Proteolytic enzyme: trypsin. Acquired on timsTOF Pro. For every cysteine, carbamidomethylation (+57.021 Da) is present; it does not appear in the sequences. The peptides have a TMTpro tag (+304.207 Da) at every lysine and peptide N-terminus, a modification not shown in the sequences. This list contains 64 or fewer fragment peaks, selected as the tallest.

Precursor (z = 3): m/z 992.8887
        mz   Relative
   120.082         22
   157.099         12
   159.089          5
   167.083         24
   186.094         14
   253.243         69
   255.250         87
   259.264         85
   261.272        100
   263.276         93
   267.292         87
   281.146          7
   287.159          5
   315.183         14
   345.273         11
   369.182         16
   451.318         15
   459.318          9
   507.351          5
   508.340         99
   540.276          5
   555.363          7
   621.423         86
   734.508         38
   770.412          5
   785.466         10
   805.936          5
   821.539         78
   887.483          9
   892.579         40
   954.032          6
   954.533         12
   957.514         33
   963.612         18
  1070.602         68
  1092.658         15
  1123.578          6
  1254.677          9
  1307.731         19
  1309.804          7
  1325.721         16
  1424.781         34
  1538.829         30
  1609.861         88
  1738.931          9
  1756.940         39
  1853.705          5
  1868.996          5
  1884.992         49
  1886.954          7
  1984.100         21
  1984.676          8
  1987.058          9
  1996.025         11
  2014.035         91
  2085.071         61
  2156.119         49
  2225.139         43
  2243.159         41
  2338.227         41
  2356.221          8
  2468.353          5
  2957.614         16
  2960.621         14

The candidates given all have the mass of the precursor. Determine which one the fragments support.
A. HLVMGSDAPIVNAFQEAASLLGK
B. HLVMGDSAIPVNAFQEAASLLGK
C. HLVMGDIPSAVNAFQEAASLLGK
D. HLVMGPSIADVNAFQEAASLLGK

HLVMGDIPSAVNAFQEAASLLGK, listed as C. The b and y ion matches total 21 for A, 22 for B, 25 for C and 21 for D.

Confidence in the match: 0.99
Peaks accounted for: 508.34 (y2), 2014.04 (b16), 1609.86 (b13), 621.42 (y3), 821.54 (y5), 1070.60 (b7), 2085.07 (b17), 2156.12 (b18), 1884.99 (b15), 2225.14 (b19-H2O), 2243.16 (b19), 2338.23 (b20-H2O), 892.58 (y6), 1756.94 (b14), 734.51 (y4), 1424.78 (b11), 957.51 (b6), 1538.83 (b12), 120.08 (F immonium), 963.61 (y7), 1325.72 (b10), 451.32 (y1), 1092.66 (y8), 954.53 (y16^2+ M+1), 1996.03 (b16-H2O), 785.47 (b4), 1254.68 (b9), 1738.93 (b14-H2O), 2356.22 (b20), 555.36 (b2), 954.03 (y16^2+), 540.28 (int. PSAVNA)